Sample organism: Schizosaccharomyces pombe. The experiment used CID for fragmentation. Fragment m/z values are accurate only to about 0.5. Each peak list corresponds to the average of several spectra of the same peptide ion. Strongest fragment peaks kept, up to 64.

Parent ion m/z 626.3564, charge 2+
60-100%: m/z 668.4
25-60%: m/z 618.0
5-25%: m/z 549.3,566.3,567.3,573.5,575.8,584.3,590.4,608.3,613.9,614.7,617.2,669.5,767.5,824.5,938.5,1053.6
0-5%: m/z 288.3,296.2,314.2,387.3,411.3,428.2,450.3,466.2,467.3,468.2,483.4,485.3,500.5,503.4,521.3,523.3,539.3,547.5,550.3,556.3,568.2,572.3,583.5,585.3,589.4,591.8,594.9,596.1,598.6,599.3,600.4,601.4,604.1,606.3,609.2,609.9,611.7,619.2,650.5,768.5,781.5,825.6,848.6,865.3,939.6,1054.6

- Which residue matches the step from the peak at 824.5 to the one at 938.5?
  The peaks are 114.0 apart, matching asparagine (N) with residue mass 114.0.

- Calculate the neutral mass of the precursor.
  The calculation (m/z − 1.00728) × 2 returns 1250.698 Da.

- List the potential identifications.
  TPDNGVPAIVLR (prob. 0.99)

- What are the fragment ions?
  387.3 (y3+ +VLR) | 668.4 (y6+ +PAI) | 767.5 (y7+ +V) | 824.5 (y8+ +G) | 938.5 (y9+ +N) | 1053.6 (y10+ +D) | 575.8 (y11++ +P) | 314.2 (b3+ +TPD) | 428.2 (b4+ +N) | 584.3 (b6+ +GV) | 296.2 (b3-H2O+) | 468.2 (b5-NH3+) | 566.3 (b6-H2O+) | 556.3 (a6+) | 567.3 (b6-NH3+ or y11-H2O++) | 617.2 (precursor-H2O++) | 585.3 (b6+ M+1) | 669.5 (y6+ M+1) | 768.5 (y7+ M+1) | 825.6 (y8+ M+1) | 939.6 (y9+ M+1) | 1054.6 (y10+ M+1)

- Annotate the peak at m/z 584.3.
  m/z 584.3 is assigned as b6+, that is, the first 6 residues (TPDNGV), charge 1+.

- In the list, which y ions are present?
  y3, y6, y7, y8, y9, y10 and y11.

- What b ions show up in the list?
  b3, b4 and b6.

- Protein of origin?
  Endoplasmic reticulum transmembrane helix translocase (cta4, O14072), residues 358 to 369.